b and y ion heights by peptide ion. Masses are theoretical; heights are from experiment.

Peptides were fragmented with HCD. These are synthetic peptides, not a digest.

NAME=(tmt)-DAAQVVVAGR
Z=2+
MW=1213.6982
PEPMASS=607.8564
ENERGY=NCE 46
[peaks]
175.119 / 360 "y1+", 232.140 / 80 "y2+", 303.178 / 90 "y3+", 345.197 / 360 "b1+"
402.246 / 90 "y4+", 416.234 / 250 "b2+", 487.271 / 420 "b3+", 501.314 / 80 "y5+"
600.383 / 60 "y6+", 615.330 / 999 "b4+", 714.398 / 430 "b5+", 728.441 / 40 "y7+"
799.478 / 50 "y8+", 813.467 / 120 "b6+", 870.516 / 220 "y9+", 912.535 / 20 "b7+"
END

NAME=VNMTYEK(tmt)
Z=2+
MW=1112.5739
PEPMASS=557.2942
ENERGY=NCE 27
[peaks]
214.119 / 969 "b2+", 345.159 / 220 "b3+", 376.276 / 709 "y1+", 446.207 / 130 "b4+"
450.739 / 150 "y5++", 505.318 / 869 "y2+", 668.382 / 999 "y3+", 769.429 / 859 "y4+"
900.470 / 350 "y5+"
END

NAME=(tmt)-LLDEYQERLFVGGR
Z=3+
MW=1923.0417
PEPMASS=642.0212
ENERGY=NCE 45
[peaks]
175.119 / 490 "y1+", 232.140 / 70 "y2+", 289.162 / 300 "y3+", 343.254 / 500 "b1+"
388.230 / 270 "y4+", 402.746 / 100 "y7++", 456.338 / 240 "b2+", 467.267 / 20 "y8++"
531.296 / 20 "y9++", 535.299 / 340 "y5+", 571.365 / 999 "b3+", 612.828 / 80 "y10++"
638.840 / 120 "b8++", 648.383 / 330 "y6+", 677.349 / 140 "y11++", 695.382 / 30 "b9++"
700.408 / 649 "b4+", 734.863 / 20 "y12++", 768.917 / 20 "b10++", 791.405 / 40 "y13++"
804.484 / 20 "y7+", 863.471 / 140 "b5+", 875.472 / 20 "b13++", 991.530 / 60 "b6+"
1120.572 / 40 "b7+", 1353.691 / 10 "y11+"
END

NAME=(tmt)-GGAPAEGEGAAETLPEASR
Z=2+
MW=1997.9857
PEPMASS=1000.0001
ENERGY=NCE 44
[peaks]
175.119 / 539 "y1+", 262.151 / 120 "y2+", 287.192 / 390 "b1+", 333.188 / 490 "y3+"
344.213 / 999 "b2+", 415.250 / 959 "b3+", 462.231 / 30 "y4+", 512.303 / 110 "b4+"
559.283 / 440 "y5+", 583.340 / 350 "b5+", 672.367 / 140 "y6+", 712.383 / 410 "b6+"
769.404 / 200 "b7+", 773.415 / 190 "y7+", 898.447 / 180 "b8+", 902.458 / 50 "y8+"
955.468 / 190 "b9+", 973.495 / 70 "y9+", 1026.505 / 190 "b10+", 1044.532 / 30 "y10+"
1097.542 / 80 "b11+", 1101.553 / 200 "y11+", 1226.585 / 80 "b12+", 1230.596 / 30 "y12+"
1287.618 / 150 "y13+", 1327.633 / 30 "b13+", 1416.660 / 40 "y14+", 1584.750 / 60 "y16+"
END

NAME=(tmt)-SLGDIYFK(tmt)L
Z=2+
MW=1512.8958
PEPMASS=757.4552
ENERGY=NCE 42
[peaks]
317.202 / 450 "b1+", 430.286 / 140 "b2+", 487.308 / 80 "b3+", 489.360 / 210 "y2+"
602.335 / 999 "b4+", 636.428 / 160 "y3+", 691.908 / 30 "b8++", 715.419 / 240 "b5+"
799.492 / 150 "y4+", 878.482 / 190 "b6+", 912.576 / 90 "y5+", 1025.551 / 60 "b7+"
1027.603 / 20 "y6+", 1084.624 / 50 "y7+", 1197.708 / 30 "y8+"
END

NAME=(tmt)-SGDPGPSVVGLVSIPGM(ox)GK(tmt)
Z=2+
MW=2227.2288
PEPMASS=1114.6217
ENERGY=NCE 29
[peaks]
317.202 / 20 "b1+", 374.224 / 20 "b2+", 376.276 / 40 "y1+", 433.297 / 50 "y2+"
489.251 / 999 "b3+", 586.303 / 20 "b4+", 643.325 / 50 "b5+", 734.407 / 500 "y5+"
827.410 / 30 "b7+", 847.491 / 40 "y6+", 870.500 / 130 "y16++", 926.478 / 80 "b8+"
934.523 / 100 "y7+", 1025.547 / 120 "b9+", 1033.591 / 60 "y8+", 1146.675 / 20 "y9+"
1195.652 / 90 "b11+", 1203.697 / 90 "y10+", 1294.720 / 130 "b12+", 1302.765 / 50 "y11+"
1381.752 / 120 "b13+", 1401.834 / 10 "y12+", 1494.837 / 180 "b14+", 1585.918 / 20 "y14+"
1739.993 / 190 "y16+"
END

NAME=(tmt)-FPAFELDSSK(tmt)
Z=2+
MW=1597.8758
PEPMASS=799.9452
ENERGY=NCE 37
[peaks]
376.276 / 210 "y1+", 377.239 / 999 "b1+", 463.308 / 180 "y2+", 474.291 / 70 "b2+"
545.328 / 140 "b3+", 550.340 / 719 "y3+", 611.829 / 30 "y9++", 665.367 / 260 "y4+"
692.397 / 90 "b4+", 778.451 / 220 "y5+", 821.440 / 130 "b5+", 907.493 / 130 "y6+"
934.524 / 40 "b6+", 1049.551 / 120 "b7+", 1054.562 / 120 "y7+", 1125.599 / 60 "y8+"
1136.583 / 20 "b8+", 1222.652 / 430 "y9+"
END

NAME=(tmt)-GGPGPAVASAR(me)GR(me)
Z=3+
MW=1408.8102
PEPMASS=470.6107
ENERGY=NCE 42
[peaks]
189.135 / 120 "y1+", 244.159 / 20 "y4++", 246.156 / 80 "y2+", 287.192 / 50 "b1+"
344.213 / 210 "b2+", 372.727 / 20 "y7++", 441.266 / 30 "b3+", 456.772 / 90 "y9++"
485.283 / 50 "y10++", 498.287 / 999 "b4+", 533.809 / 100 "y11++", 562.320 / 70 "y12++"
574.342 / 60 "y5+", 595.340 / 20 "b5+", 645.379 / 70 "y6+", 666.377 / 340 "b6+"
744.448 / 30 "y7+", 765.446 / 30 "b7+", 815.485 / 10 "y8+", 912.537 / 30 "y9+"
969.559 / 20 "y10+"
END

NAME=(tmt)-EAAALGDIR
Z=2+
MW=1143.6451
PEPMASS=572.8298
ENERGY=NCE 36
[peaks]
175.119 / 250 "y1+", 288.203 / 569 "y2+", 359.213 / 90 "b1+", 430.250 / 60 "b2+"
501.287 / 250 "b3+", 572.324 / 539 "b4+", 573.336 / 999 "y5+", 644.373 / 30 "y6+"
685.408 / 80 "b5+", 715.410 / 40 "y7+", 742.430 / 60 "b6+", 786.447 / 120 "y8+"
857.457 / 490 "b7+", 970.541 / 40 "b8+"
END